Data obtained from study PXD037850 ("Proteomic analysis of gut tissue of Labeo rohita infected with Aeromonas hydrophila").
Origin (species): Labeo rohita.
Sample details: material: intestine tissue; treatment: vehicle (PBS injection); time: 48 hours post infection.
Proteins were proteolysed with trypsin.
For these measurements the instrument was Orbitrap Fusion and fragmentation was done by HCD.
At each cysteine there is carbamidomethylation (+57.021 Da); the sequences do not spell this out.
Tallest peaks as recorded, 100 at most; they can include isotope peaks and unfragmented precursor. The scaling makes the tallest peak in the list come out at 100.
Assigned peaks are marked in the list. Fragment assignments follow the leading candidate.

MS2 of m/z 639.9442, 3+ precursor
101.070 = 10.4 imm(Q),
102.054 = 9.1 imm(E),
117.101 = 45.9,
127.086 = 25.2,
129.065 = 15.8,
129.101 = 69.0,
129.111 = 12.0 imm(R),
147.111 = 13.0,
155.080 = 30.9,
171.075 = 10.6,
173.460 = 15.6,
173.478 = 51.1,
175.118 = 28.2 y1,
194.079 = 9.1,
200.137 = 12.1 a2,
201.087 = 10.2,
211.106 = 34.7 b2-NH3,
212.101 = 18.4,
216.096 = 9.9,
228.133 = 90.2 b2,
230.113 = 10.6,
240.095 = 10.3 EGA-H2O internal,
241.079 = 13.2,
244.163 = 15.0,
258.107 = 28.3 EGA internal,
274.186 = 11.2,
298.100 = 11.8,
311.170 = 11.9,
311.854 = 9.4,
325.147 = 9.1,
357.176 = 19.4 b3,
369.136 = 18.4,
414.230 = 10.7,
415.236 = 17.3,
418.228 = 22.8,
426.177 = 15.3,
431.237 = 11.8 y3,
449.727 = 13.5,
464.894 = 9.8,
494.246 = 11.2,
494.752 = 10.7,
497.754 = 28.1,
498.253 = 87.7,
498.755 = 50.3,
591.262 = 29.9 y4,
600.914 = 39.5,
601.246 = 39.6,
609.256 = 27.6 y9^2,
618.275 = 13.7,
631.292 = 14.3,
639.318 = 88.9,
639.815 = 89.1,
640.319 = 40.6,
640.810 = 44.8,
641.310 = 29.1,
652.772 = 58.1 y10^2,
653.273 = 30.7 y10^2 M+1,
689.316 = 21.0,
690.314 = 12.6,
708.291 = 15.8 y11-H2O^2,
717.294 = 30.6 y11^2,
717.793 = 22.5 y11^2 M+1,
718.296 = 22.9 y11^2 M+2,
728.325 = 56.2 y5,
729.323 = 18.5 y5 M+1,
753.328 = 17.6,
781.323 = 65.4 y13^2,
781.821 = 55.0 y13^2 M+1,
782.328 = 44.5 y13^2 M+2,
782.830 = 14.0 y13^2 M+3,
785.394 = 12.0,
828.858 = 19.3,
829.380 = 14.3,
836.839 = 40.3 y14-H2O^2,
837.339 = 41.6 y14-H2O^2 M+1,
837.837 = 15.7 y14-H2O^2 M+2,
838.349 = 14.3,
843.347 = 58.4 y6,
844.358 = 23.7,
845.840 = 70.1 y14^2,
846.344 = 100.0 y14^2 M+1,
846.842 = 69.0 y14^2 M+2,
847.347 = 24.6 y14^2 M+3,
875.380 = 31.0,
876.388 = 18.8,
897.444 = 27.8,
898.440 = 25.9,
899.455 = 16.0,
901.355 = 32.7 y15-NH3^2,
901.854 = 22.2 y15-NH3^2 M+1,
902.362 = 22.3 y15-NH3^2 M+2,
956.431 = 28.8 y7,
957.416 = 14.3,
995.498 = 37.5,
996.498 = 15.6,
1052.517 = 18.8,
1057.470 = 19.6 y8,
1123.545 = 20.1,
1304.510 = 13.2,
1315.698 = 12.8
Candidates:
1. VQEGAESCTIDHCQQR - 0.99
Formula: C74H120N26O30S2
Calculated monoisotopic mass: 1916.8105 Da
Mass error: +0.1 ppm
Share of listed intensity explained: 47%
Order not fixed by the main ion series: V1-Q2, G4-A5